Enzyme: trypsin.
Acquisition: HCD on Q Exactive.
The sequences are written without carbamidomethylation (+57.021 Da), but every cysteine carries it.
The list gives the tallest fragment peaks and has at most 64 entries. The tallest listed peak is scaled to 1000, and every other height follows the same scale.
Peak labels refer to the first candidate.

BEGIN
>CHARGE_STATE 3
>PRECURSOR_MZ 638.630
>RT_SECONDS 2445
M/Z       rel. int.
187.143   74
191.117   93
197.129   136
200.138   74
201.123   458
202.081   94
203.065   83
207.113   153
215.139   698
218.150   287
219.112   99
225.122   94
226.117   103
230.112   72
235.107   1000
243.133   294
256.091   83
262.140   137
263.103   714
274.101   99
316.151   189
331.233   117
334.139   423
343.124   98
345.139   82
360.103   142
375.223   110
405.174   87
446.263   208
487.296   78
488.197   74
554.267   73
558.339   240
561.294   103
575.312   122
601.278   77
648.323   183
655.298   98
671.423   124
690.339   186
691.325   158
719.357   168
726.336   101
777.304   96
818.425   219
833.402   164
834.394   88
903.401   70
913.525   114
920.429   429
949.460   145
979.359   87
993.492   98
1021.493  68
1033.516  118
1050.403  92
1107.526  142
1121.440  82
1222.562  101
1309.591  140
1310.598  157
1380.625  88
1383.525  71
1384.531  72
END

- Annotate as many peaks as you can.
  200.14 y_2-H2O
201.12 b_2
218.15 y_2
230.11 internal AAS
256.09 internal ASD-H2O
274.10 internal ASD
316.15 b_3
331.23 y_3
334.14 internal DFA
345.14 internal AASD
360.10 internal DED
405.17 internal DFAA
446.26 y_4
488.20 internal KDED
554.27 y_10²⁺
575.31 y_5
655.30 y_12²⁺
690.34 y_6
726.34 y_14²⁺
818.43 y_7
949.46 y_8
1107.53 y_10
1222.56 y_11
1309.59 y_12
1310.60 y_12+i
1380.63 y_13

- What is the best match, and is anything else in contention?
  - TVDFAASDSAMKDEDIAK, 99%

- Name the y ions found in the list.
  y2, y3, y4, y5, y6, y7, y8, y10, y11, y12, y13 and y14.

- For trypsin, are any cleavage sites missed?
  Number missed: 1, directly after K12.

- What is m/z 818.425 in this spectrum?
  m/z 818.425 = y_7; the last 7 residues (KDEDIAK), charge 1+.